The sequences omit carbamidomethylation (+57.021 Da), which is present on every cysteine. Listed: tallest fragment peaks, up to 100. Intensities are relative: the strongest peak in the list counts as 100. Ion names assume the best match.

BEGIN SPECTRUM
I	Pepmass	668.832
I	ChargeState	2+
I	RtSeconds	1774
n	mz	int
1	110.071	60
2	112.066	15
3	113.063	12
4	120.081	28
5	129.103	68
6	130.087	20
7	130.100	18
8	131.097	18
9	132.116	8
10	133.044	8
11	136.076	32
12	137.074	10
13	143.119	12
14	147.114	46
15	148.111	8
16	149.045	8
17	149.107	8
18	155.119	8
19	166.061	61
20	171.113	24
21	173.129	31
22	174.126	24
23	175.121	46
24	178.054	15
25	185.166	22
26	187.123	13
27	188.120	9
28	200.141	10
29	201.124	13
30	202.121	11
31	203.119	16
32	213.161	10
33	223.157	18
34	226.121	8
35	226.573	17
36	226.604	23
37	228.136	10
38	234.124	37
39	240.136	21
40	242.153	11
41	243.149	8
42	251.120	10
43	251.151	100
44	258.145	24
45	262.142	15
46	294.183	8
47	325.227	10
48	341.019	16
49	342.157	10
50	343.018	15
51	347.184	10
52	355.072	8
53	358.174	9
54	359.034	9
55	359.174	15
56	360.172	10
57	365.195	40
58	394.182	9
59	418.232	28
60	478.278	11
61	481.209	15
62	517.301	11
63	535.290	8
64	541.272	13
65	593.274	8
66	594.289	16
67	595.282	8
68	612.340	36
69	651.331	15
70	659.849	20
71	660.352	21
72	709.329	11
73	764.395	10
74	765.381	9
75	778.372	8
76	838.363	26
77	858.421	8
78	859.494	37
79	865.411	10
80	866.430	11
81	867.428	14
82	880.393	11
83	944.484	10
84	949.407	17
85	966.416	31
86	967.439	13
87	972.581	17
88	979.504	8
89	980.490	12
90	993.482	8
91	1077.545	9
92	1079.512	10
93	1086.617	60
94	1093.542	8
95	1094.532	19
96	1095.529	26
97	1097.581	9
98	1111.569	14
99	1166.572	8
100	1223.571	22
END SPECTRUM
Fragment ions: 129.10 y1-H2O, 147.11 y1, 966.42 y8, 838.36 y7, 258.15 b3, 171.11 b2, 1223.57 y11, 240.14 b3-H2O, 130.09 y1-NH3, 949.41 y8-NH3, 594.29 y5, 481.21 y4, 143.12 a2, 709.33 y6, 1079.51 y9, 394.18 y3, 133.04 imm. C(cam)
Proposed peptide: IGSLQEDLSSCK [secure]
Molecular formula: C54H93N15O22S
Monoisotopic mass: 1335.6340 Da
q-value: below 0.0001
Residues whose order the peaks leave open: S10-C11
Likely interfering peptide: IHNIGATLVGVDK/2 at m/z 668.88, with 251.15 b2, 262.14 y2, 365.20 b3, 418.23 y4, 478.28 b4, 517.30 y5, 859.49 y9, 972.58 y10, 1086.62 y11

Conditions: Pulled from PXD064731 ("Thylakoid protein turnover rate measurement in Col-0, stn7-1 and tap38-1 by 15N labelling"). Organism: Arabidopsis thaliana. Peptides were produced with trypsin as the protease. The spectra come from Orbitrap Exploris 240, and fragmentation was by HCD.